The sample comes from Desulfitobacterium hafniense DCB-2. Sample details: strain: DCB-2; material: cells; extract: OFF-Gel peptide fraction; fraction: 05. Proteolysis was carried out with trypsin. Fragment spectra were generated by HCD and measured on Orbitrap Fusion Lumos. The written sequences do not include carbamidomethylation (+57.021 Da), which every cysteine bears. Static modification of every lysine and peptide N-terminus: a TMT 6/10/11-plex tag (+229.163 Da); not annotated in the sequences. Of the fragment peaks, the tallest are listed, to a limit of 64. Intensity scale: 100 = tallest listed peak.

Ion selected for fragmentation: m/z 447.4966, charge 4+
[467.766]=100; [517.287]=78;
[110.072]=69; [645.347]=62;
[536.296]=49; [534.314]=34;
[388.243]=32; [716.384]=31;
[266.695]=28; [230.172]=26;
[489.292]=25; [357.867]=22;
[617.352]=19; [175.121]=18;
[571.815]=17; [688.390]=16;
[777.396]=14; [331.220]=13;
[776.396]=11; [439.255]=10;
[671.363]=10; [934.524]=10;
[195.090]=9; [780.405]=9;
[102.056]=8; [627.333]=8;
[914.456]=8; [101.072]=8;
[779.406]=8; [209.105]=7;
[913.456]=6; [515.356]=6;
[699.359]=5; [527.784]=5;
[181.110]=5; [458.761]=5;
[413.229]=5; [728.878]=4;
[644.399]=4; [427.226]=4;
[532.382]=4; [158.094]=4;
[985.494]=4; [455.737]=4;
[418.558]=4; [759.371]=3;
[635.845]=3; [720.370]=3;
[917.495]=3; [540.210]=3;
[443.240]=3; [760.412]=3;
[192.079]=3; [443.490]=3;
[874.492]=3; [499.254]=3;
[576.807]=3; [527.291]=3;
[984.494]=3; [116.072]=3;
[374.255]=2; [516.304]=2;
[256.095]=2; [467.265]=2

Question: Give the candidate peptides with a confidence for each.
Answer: TGEQAHGSEEKR
Confidence in the match: almost certain

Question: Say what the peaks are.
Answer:
y6^2 467.77
b3 517.29
imm. H 110.07
b4 645.35
y7^2 536.30
b2 388.24
b5 716.38
y2^2 266.70
whole tag 230.17
a3 489.29
y7^3 357.87
a4 617.35
y1 175.12
y8^2 571.82
a5 688.39
b1 331.22
y5^2 439.26
y6 934.52
int HG 195.09
imm. E 102.06
b4-18 627.33
imm. Q 101.07
int AH 209.11
y2-17 515.36
b5-17 699.36
y7-17^2 527.78
int AH-28 181.11
y6-18^2 458.76
y11^2 728.88
y3-17 644.40
b6^2 427.23
y2 532.38
y1-17 158.09
b7^2 455.74
y9^2 635.85
y11-17^2 720.37
y6-17 917.50
precursor-17^4 443.24
precursor-17^4 13C 443.49
b8^2 499.25
y7-18^2 527.29

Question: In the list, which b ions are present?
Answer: b1, b2, b3, b4, b5, b6, b7 and b8.

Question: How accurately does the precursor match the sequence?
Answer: The m/z calculates to 447.4917, so the error is +11.0 ppm.

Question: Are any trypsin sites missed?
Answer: The enzyme failed to cut after K11, giving a count of 1.